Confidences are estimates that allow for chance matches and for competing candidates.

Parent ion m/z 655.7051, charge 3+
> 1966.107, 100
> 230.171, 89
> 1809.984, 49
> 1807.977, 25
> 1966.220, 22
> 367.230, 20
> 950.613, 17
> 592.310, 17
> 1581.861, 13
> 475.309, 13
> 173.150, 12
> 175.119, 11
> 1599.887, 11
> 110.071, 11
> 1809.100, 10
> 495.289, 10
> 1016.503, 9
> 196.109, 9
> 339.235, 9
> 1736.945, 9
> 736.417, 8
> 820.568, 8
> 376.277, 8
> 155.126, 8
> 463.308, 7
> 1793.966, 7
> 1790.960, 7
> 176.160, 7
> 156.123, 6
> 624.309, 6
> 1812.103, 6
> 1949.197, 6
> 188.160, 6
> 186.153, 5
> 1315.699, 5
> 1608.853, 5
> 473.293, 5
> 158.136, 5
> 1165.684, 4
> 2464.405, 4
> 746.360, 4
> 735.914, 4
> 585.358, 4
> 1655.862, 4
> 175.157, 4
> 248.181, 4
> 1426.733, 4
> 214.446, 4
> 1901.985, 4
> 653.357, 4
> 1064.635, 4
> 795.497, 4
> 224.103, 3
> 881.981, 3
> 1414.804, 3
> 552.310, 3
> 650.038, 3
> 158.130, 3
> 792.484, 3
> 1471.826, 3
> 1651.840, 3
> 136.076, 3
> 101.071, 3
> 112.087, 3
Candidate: [+229.1629]-HQGTFTDEK[+229.1629]SK[+229.1629] - near certain, 99%
Molecular formula: C78[13C]12H144N19[15N]3O26
Monoisotopic mass: 1964.0936 Da
Share of listed intensity explained: 32%
Bond coverage: 10 of 10
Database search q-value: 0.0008
Protein's organism: Homo sapiens
Stretches of unproven order: none
Matched peaks:
101.071  imm. Q
110.071  imm. H
230.171  intact tag
339.235  a1
367.230  b1
376.277  y1
463.308  y2
475.309  y4^2
495.289  b2
552.310  b3
653.357  b4
735.914  y9^2
820.568  y3
1016.503  b7
1064.635  y5
1165.684  y6
1581.861  y10-NH3

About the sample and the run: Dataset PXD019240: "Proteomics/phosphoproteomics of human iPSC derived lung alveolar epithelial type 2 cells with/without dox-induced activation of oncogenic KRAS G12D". Material from Homo sapiens was analysed. Peptides were produced with trypsin as the protease. Which instrument? Q Exactive HF-X. Note that fragments of known charge are reported as if singly charged.